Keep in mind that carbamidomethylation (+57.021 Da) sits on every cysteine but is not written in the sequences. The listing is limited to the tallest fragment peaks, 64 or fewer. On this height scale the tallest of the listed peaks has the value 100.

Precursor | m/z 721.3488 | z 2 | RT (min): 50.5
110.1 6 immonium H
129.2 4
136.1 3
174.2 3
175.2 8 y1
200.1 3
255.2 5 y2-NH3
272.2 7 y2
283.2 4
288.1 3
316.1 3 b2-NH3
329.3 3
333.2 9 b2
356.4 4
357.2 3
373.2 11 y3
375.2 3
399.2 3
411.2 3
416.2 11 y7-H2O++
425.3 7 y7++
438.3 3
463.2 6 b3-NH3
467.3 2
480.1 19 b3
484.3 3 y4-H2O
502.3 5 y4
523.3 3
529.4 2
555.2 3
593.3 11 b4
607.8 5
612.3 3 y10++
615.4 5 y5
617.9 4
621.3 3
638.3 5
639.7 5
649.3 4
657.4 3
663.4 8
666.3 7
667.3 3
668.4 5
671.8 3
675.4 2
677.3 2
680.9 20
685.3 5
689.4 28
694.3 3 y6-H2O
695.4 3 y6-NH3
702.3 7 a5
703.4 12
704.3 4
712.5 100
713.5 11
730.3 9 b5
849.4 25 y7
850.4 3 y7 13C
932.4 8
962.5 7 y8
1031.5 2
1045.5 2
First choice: W[+31.9898]NM[+15.9949]LHPLETPR [90%]
PTMs: dioxidation on W1 and oxidation on M3; Molecular formula: C63H96N18O19S; Intensity explained: 37%; Bonds covered: 10 of 10; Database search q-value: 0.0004; Order taken from the database: none

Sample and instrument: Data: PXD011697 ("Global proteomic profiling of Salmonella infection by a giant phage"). The sample material stems from Salmonella phage SPN3US. Sample details: material: cells; medium: M9CA medium with glucose. Digestion enzyme: trypsin. What were the spectra measured on? Orbitrap Fusion Lumos. Fragment m/z values are accurate only to about 0.5.